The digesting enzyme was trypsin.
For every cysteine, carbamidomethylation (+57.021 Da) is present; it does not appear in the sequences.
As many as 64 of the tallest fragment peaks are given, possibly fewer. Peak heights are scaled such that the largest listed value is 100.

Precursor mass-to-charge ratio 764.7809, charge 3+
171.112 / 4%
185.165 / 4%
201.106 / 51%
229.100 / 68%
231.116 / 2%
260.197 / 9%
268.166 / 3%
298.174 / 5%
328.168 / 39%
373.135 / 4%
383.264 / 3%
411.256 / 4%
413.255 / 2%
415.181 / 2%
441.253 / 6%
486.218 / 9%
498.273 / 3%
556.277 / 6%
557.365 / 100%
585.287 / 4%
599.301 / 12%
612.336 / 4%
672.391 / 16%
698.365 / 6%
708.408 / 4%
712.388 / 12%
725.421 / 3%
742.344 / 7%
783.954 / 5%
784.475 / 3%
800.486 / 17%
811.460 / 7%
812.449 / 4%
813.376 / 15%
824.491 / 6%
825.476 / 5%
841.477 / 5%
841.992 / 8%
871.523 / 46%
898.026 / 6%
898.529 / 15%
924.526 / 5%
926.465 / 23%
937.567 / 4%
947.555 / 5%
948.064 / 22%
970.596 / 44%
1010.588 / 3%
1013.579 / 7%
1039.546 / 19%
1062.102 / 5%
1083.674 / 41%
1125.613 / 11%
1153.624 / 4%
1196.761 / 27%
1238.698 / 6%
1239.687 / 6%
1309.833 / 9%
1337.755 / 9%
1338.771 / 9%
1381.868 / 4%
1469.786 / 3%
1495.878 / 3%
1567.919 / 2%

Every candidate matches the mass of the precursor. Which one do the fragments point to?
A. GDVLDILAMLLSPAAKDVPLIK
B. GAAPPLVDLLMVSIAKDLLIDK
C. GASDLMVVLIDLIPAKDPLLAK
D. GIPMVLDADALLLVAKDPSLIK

Answer: D (GIPMVLDADALLLVAKDPSLIK). Matched b and y ions per candidate: 3 for A, 1 for B, 0 for C and 15 for D.

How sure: confident, 99%
Interpreted peaks:
260.197,y2
557.365,y5
672.391,y6
800.486,y7
871.523,y8
970.596,y9
1083.674,y10
1196.761,y11
1309.833,y12
841.477,y16 2+
898.026,y17 2+
947.555,y18 2+
171.112,b2
268.166,b3
498.273,b5
201.106,int(PM-CO)
229.100,int(PM)
231.116,int(MV)
298.174,int(PSL)
328.168,int(PMV)
373.135,int(DADA)
411.256,int(PSLI)
415.181,int(LDAD)
441.253,int(IPMV)
556.277,int(PMVLD)